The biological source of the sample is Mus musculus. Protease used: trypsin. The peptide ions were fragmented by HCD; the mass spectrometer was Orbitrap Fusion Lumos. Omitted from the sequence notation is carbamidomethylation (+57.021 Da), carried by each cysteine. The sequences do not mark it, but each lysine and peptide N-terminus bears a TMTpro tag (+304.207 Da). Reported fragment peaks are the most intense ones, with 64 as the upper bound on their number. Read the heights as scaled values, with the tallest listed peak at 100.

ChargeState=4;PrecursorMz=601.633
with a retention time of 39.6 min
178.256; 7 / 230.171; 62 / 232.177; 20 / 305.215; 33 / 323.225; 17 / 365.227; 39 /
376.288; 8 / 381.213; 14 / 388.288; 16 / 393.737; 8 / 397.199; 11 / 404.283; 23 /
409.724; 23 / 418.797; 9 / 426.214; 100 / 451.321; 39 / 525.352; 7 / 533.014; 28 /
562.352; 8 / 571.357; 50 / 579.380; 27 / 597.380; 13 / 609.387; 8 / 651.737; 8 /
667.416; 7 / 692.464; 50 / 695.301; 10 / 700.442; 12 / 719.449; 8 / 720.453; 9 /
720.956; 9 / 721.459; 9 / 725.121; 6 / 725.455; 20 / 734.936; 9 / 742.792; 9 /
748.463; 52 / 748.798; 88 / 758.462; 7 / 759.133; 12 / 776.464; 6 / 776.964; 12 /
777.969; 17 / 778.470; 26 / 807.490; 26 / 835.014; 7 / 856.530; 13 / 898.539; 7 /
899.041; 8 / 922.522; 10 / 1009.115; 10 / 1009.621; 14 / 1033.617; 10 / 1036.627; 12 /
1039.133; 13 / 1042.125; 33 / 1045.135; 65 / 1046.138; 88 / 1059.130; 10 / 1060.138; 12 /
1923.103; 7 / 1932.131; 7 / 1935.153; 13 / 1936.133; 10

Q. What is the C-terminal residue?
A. K = lysine.

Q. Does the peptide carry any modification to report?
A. Negative.

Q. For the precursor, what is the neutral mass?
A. Applying (m/z − 1.00728) × 4 yields 2402.503 Da.

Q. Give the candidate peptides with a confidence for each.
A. VKVNKDDIQK, confident

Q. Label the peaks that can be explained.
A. 305.215 -> tag ion, 376.288 -> a1, 404.283 -> b1, 418.797 -> b2^2, 451.321 -> y1, 525.352 -> b4^2, 533.014 -> b6^3, 562.352 -> y2-17, 571.357 -> b7^3, 579.380 -> y2, 597.380 -> parent-17^4, 651.737 -> b9^3, 667.416 -> y9^3, 692.464 -> y3, 734.936 -> y7^2, 807.490 -> y4, 856.530 -> b7^2, 922.522 -> y5

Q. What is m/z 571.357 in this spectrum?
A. That's b7^3 at m/z 571.357, in other words the first 7 residues (VKVNKDD), charge 3+.

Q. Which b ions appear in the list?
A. b1, b2, b4, b6, b7 and b9.

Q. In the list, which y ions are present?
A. y1, y2, y3, y4, y5, y7 and y9.

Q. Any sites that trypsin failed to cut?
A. n = 2; after K2 and K5.